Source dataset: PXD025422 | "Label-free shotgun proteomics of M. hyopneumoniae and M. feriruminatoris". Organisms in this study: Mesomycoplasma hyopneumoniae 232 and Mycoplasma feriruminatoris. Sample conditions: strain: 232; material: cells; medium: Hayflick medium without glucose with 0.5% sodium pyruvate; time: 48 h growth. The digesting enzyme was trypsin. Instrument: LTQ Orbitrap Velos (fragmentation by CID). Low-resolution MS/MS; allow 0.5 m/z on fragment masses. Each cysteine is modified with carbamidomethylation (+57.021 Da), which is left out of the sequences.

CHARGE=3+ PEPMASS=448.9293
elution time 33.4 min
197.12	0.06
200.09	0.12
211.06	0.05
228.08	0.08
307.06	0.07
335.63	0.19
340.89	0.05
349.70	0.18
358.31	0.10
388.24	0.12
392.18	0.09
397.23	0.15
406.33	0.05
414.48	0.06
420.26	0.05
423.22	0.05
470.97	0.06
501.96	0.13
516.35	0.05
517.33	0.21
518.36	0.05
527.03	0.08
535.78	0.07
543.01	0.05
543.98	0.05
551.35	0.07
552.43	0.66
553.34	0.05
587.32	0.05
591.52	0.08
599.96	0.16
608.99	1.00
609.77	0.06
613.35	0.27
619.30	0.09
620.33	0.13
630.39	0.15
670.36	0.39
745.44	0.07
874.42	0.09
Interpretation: KITKEDIELQK (high)
Modifications: none; Calculated monoisotopic mass: 1343.7660 Da; Intensity explained: 55%; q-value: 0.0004; Source protein: Trigger factor (tig, Q601G9); Protein positions: 133-143; Protein's organism: Mesomycoplasma hyopneumoniae; Neutral mass: 1343.766 Da; Order taken from the database: Q10-K11
Identified fragments:
197.12	0.06 "?"
200.09	0.12 "?"
211.06	0.05 "?"
228.08	0.08 "?"
307.06	0.07 "?"
335.63	0.19 "?"
340.89	0.05 "?"
349.70	0.18 "?"
358.31	0.10 "b6^2"
388.24	0.12 "y3"
392.18	0.09 "?"
397.23	0.15 "?"
406.33	0.05 "?"
414.48	0.06 "?"
420.26	0.05 "?"
423.22	0.05 "?"
470.97	0.06 "?"
501.96	0.13 "y8^2"
516.35	0.05 "?"
517.33	0.21 "y4"
518.36	0.05 "y4 13C"
527.03	0.08 "?"
535.78	0.07 "b9^2"
543.01	0.05 "?"
543.98	0.05 "?"
551.35	0.07 "?"
552.43	0.66 "y9^2"
553.34	0.05 "?"
587.32	0.05 "?"
591.52	0.08 "?"
599.96	0.16 "b10^2 or y10-H2O^2"
608.99	1.00 "y10^2"
609.77	0.06 "?"
613.35	0.27 "y5-NH3"
619.30	0.09 "?"
620.33	0.13 "?"
630.39	0.15 "y5"
670.36	0.39 "?"
745.44	0.07 "y6"
874.42	0.09 "y7"